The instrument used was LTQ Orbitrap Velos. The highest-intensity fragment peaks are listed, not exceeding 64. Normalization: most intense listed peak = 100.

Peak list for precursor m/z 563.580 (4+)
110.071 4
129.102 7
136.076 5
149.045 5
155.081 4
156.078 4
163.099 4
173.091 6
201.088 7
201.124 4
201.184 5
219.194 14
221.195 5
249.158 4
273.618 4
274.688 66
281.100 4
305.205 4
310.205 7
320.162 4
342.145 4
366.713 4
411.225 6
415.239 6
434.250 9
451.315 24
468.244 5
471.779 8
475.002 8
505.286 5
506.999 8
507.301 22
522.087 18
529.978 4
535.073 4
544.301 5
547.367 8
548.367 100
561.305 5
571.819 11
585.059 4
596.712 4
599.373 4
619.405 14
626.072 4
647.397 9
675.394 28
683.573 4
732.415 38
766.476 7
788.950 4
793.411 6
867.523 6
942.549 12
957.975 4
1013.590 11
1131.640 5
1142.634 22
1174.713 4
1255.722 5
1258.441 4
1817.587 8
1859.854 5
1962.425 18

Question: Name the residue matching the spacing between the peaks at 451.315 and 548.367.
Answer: The separation is 97.052, consistent with proline (P) at residue mass 97.053.

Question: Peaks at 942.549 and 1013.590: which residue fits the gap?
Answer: The interval measures 71.041 and matches alanine (A), residue mass 71.037.

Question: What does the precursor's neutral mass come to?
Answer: 2250.291 Da, from (m/z − 1.00728) × 4.

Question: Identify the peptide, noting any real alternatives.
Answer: {"(+304.21)-EAGIGPLAELETFAPK(+304.21)": 0.99}

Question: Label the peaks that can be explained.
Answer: y1 (451.32); y2 (548.37); y2++ (274.69); y3 (619.41); y3++ (310.21); y4 (766.48); y5 (867.52); y12++ (788.95); b1 (434.25); b2 (505.29); b4 (675.39); b5 (732.42); b7 (942.55); b8 (1013.59); b9 (1142.63); b10 (1255.72); b3-H2O (544.30); a4 (647.40); internal-GP (155.08); internal-AE-CO (173.09); internal-AE (201.09); internal-TFA (320.16); internal-PLAE (411.23)

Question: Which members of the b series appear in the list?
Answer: b1, b2, b4, b5, b7, b8, b9 and b10.

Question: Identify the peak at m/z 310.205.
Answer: Ion: y3++. m/z: 310.205. Corresponds to the last 3 residues (APK), charge 2+.